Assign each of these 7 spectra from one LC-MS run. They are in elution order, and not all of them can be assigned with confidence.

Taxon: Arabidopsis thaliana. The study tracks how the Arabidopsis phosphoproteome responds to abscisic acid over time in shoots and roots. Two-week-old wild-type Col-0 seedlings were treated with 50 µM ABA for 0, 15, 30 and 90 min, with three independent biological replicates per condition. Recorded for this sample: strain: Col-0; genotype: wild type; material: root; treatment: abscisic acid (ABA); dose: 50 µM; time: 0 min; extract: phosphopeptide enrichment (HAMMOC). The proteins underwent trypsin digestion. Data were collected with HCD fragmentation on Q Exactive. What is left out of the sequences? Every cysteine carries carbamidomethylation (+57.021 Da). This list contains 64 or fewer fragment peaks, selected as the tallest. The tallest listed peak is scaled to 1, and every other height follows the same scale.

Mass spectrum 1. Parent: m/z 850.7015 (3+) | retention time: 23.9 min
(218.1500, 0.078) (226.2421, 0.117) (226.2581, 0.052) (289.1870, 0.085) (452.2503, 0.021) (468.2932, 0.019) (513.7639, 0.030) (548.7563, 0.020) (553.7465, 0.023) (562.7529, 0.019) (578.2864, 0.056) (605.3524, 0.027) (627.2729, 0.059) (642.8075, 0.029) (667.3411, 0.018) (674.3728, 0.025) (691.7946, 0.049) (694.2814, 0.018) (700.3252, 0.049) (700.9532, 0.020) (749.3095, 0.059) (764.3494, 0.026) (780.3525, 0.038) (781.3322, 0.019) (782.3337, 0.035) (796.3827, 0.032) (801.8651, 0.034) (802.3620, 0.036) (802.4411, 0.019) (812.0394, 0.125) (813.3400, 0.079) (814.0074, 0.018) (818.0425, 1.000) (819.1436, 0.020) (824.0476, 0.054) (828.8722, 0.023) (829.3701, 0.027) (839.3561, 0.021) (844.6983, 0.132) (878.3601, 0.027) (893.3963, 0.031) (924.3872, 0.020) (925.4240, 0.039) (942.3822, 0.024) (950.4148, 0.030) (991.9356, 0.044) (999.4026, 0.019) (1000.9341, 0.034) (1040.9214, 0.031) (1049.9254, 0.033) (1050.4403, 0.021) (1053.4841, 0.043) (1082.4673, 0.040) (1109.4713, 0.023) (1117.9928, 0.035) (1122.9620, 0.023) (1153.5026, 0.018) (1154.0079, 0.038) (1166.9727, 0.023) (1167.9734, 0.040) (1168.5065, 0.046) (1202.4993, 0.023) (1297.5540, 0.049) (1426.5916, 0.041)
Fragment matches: {"218.1500": "y2", "289.1870": "y3", "452.2503": "y4", "468.2932": "b4", "513.7639": "b9-H3PO4^2+", "553.7465": "b9-H2O^2+", "562.7529": "b9^2+", "578.2864": "b10-H3PO4^2+", "605.3524": "b5", "627.2729": "b10^2+", "642.8075": "b11-H3PO4^2+", "667.3411": "y6", "674.3728": "b6-H3PO4", "691.7946": "b11^2+", "700.3252": "b12-H3PO4^2+", "749.3095": "b12^2+", "764.3494": "b13-H3PO4^2+", "782.3337": "y13^2+", "796.3827": "y7", "813.3400": "b13^2+", "818.0425": "p-H3PO4^3+", "828.8722": "b14-H3PO4^2+", "829.3701": "b14-H3PO4^2+ isotope", "844.6983": "p-H2O^3+", "893.3963": "b15-H3PO4^2+", "924.3872": "y16-H3PO4^2+", "925.4240": "y8", "942.3822": "b15^2+", "950.4148": "b16-H3PO4^2+", "999.4026": "b16^2+", "1000.9341": "b17-H3PO4^2+", "1040.9214": "b17-H2O^2+", "1049.9254": "b17^2+", "1053.4841": "y9", "1082.4673": "b18-H3PO4^2+", "1117.9928": "b19-H3PO4^2+", "1153.5026": "b20-H3PO4^2+", "1154.0079": "b20-H3PO4^2+ isotope", "1166.9727": "b19^2+", "1168.5065": "y10", "1202.4993": "b20^2+", "1297.5540": "y11", "1426.5916": "y12"}
Top candidate: LPTRHS(+79.97)QSHEEDQEENTYAAK [fairly confident, 85%]; else LPTRHSQS(+79.97)HEEDQEENTYAAK [doubtful, 10%]
Elemental formula: C102H157N32O43P
Calculated monoisotopic mass: 2549.0820 Da
Explained intensity: 77%
Cleavages seen: 15 of 20
Order not shown by the fragments: L1-R4, S6-S8

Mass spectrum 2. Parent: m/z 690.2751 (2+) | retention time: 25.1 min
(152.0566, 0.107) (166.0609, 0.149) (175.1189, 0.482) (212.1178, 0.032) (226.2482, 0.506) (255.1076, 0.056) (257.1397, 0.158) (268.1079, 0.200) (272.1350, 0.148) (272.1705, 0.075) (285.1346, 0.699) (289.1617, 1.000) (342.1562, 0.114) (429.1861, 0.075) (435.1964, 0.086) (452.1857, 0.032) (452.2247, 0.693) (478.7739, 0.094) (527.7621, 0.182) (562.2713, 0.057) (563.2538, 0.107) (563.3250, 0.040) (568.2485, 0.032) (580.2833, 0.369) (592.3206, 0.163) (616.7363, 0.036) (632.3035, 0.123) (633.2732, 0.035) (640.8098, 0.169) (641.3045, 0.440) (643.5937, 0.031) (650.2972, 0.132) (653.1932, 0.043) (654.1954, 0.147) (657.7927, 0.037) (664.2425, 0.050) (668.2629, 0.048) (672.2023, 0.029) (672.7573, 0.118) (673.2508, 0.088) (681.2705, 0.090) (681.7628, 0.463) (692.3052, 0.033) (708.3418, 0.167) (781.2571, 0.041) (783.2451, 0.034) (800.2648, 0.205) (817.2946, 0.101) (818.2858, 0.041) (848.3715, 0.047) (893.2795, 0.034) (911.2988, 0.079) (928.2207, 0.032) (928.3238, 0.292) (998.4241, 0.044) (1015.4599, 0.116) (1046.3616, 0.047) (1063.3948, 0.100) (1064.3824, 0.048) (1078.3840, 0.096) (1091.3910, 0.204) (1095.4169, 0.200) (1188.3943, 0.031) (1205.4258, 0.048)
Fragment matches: {"175.1189": "y1", "257.1397": "a2", "272.1350": "y2-NH3", "285.1346": "b2", "289.1617": "y2", "342.1562": "b3", "429.1861": "b4", "435.1964": "y3-NH3", "452.2247": "y3", "562.2713": "y4-H2O", "563.2538": "y4-NH3", "580.2833": "y4", "616.7363": "y9^2+", "654.1954": "b5-H2O", "681.2705": "p-H2O^2+", "681.7628": "p-NH3^2+", "708.3418": "y5", "783.2451": "b6-NH3", "800.2648": "b6", "911.2988": "b7-NH3", "928.3238": "b7", "1063.3948": "a8", "1078.3840": "y8-NH3", "1091.3910": "b8", "1095.4169": "y8", "1188.3943": "b9-NH3", "1205.4258": "b9"}
Top candidate: FHGSY(+79.97)QQYNR [fairly confident, 90%]
Elemental formula: C58H79N18O20P
Calculated monoisotopic mass: 1378.5456 Da
Explained intensity: 63%
Cleavages seen: 9 of 9
Order not shown by the fragments: none

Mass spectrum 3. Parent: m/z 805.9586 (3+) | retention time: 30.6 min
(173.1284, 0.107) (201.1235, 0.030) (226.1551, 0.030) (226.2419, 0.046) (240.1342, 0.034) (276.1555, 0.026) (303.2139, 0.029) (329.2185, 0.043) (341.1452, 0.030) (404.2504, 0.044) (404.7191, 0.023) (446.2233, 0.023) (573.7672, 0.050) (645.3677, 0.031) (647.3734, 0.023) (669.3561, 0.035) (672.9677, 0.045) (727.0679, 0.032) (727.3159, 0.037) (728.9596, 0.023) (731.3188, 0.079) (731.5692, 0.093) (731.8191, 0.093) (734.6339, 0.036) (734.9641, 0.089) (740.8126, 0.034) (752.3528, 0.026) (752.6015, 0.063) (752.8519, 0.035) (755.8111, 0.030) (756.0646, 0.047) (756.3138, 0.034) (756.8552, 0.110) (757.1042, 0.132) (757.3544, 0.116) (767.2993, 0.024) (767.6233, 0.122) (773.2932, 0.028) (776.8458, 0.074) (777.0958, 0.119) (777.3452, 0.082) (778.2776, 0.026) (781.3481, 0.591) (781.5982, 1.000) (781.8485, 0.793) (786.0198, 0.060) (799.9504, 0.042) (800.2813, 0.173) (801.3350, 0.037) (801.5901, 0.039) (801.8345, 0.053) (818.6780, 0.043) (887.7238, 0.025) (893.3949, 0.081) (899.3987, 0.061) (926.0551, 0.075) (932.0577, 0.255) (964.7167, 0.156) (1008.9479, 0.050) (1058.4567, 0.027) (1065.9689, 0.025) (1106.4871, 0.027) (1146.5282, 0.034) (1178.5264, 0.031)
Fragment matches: {"240.1342": "b2-NH3", "303.2139": "y2", "404.7191": "y6^2+", "645.3677": "y5", "731.8191": "y12-H2O^2+", "740.8126": "y12^2+", "773.2932": "p-H3PO4^3+", "799.9504": "p-H2O^3+", "800.2813": "p-NH3^3+"}
Top candidate: QKDDDS(+79.97)S(+79.97)PDDDDDYNIDRK [tentative, 60%]

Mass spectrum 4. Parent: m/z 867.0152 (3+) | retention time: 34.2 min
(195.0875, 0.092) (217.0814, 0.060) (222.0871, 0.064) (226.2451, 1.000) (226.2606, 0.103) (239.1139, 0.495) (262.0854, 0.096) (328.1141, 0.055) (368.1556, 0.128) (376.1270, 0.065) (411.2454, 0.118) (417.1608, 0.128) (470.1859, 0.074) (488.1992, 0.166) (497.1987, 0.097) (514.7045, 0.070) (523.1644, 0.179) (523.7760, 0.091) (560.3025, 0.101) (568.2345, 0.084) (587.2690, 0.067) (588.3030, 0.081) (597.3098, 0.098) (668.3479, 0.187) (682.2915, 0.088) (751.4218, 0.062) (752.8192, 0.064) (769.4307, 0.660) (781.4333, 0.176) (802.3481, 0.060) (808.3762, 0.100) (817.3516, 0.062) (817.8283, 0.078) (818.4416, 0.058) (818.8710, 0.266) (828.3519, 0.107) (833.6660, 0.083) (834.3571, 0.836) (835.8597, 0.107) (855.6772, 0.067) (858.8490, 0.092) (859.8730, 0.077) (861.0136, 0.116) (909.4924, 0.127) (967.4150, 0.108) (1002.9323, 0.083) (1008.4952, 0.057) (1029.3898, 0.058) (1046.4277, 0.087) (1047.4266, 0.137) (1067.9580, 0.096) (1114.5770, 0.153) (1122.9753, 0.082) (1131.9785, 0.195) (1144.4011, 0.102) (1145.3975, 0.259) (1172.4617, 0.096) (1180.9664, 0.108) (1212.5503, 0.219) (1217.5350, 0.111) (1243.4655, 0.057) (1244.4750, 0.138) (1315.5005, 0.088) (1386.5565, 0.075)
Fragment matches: {"239.1139": "b2", "368.1556": "b3", "411.2454": "y3", "417.1608": "int(EEAS)", "497.1987": "b4", "523.7760": "y9^2+", "568.2345": "b5", "588.3030": "y10^2+", "597.3098": "y5", "668.3479": "y6", "781.4333": "y7", "834.3571": "p-H3PO4^3+", "859.8730": "y15-H3PO4^2+", "861.0136": "p-H2O^3+", "909.4924": "y8", "967.4150": "y17-H3PO4^2+", "1002.9323": "y18-H3PO4^2+", "1131.9785": "y20-H3PO4^2+", "1172.4617": "y20-NH3^2+", "1180.9664": "y20^2+"}
Top candidate: THEEASQDS(+79.97)DEDEHQLAADVHR [fairly confident, 95%]
Elemental formula: C100H152N33O47P
Calculated monoisotopic mass: 2598.0256 Da
Explained intensity: 37%
Cleavages seen: 11 of 21
Order not shown by the fragments: T1-H2, S6-D12, A18-D19, V20-R22

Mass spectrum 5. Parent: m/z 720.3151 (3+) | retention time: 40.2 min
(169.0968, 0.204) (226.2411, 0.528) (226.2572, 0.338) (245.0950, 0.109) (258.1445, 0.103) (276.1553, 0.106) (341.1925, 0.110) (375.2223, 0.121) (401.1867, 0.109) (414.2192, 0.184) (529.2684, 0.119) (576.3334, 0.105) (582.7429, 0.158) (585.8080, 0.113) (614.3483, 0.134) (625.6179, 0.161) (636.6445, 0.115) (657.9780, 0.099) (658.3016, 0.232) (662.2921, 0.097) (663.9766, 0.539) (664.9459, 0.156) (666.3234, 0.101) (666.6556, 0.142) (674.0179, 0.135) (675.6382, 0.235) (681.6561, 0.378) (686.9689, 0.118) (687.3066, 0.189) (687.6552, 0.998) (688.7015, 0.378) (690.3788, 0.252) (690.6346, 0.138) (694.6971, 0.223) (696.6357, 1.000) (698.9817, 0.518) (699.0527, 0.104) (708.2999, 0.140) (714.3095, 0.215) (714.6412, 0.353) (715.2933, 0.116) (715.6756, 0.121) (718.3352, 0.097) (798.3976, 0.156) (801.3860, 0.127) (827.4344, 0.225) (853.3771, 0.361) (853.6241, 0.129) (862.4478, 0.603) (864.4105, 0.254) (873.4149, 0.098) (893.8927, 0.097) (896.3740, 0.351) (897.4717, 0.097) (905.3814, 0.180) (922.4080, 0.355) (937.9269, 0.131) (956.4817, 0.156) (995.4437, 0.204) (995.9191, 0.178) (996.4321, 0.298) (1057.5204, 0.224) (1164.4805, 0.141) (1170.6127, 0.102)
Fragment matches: {"169.0968": "b2", "258.1445": "y3-NH3", "414.2192": "y8^2+", "529.2684": "y10^2+", "576.3334": "y6", "585.8080": "y11^2+", "687.6552": "p-H3PO4^3+", "690.3788": "y7", "696.6357": "y20^3+", "698.9817": "p-CH4SO^3+", "714.3095": "p-H2O^3+", "714.6412": "p-NH3^3+", "801.3860": "y16-H3PO4^2+", "827.4344": "y8", "873.4149": "y18-H3PO4^2+", "893.8927": "y17^2+", "922.4080": "y18^2+", "956.4817": "y9", "995.4437": "y20-H3PO4^2+", "995.9191": "y19^2+", "1057.5204": "y10", "1170.6127": "y11"}
Top candidate: APM(+15.99)GSSS(+79.97)SSTLTEHNSLTGAK [doubtful, 25%]; else APM(+15.99)GSS(+79.97)SSSTLTEHNSLTGAK [doubtful, 25%]; else APM(+15.99)GSSSS(+79.97)STLTEHNSLTGAK [doubtful, 20%]; else APM(+15.99)GSSSSS(+79.97)TLTEHNSLTGAK [doubtful, 15%]

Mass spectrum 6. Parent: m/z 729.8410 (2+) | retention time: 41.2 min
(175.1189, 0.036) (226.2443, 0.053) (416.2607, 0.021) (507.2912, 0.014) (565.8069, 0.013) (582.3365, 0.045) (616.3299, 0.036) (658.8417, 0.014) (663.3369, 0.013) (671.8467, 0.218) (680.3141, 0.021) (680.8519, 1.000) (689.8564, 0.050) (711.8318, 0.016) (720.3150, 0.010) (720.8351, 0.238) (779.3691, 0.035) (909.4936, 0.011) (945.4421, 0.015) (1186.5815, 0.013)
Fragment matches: {"175.1189": "y1", "416.2607": "y3", "565.8069": "y10-H3PO4^2+", "582.3365": "y5-H3PO4", "616.3299": "y11-H3PO4^2+", "680.3141": "y5", "680.8519": "p-H3PO4^2+", "720.8351": "p-H2O^2+", "779.3691": "b7", "945.4421": "b9-H3PO4", "1186.5815": "b11-H3PO4"}
Top candidate: ETGFSTRPS(+79.97)LQR [fairly confident, 90%]
Elemental formula: C58H96N19O23P
Calculated monoisotopic mass: 1457.6664 Da
Explained intensity: 79%
Cleavages seen: 3 of 11
Order not shown by the fragments: E1-R7, P8-S9, L10-Q11

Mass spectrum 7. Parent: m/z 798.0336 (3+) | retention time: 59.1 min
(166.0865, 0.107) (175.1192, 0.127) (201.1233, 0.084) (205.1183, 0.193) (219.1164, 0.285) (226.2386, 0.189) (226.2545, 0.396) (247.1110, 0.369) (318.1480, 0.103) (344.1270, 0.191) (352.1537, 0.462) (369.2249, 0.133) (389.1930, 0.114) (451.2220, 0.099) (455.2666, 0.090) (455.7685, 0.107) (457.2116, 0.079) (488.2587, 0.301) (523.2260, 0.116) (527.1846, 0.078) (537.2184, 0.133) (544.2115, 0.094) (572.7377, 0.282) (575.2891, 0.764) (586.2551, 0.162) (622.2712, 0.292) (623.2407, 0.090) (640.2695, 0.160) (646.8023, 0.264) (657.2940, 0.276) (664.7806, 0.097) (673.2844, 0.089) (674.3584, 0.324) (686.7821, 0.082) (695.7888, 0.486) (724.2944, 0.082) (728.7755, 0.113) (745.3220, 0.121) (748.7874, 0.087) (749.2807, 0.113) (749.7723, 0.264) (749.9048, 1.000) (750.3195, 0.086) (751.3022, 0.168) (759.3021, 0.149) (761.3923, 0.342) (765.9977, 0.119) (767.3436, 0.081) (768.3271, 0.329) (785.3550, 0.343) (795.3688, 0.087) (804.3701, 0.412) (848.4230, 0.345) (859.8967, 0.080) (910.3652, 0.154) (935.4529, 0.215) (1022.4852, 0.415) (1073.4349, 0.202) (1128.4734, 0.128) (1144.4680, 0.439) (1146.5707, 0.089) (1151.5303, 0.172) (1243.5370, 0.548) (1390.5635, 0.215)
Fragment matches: {"175.1192": "y1", "344.1270": "int(PMD)", "457.2116": "int(PMDL)", "488.2587": "y4", "527.1846": "b5-NH3", "544.2115": "b5", "575.2891": "y5", "586.2551": "int(PMDLE)", "640.2695": "b6-NH3", "657.2940": "b6", "673.2844": "int(PMDLES)", "674.3584": "y6", "761.3923": "y7", "767.3436": "b7-H2O", "768.3271": "b7-NH3", "785.3550": "b7", "795.3688": "y15-H2O^2+", "804.3701": "y15^2+", "848.4230": "y8", "935.4529": "y9", "1022.4852": "y10", "1128.4734": "b10", "1151.5303": "y11"}
Top candidate: SNNNNIQPMDLESSSSVSGQQR [confident, 99%]
Elemental formula: C93H154N32O40S
Calculated monoisotopic mass: 2391.0721 Da
Explained intensity: 39%
Cleavages seen: 13 of 21
Order not shown by the fragments: S1-N5, P8-D10, G19-Q21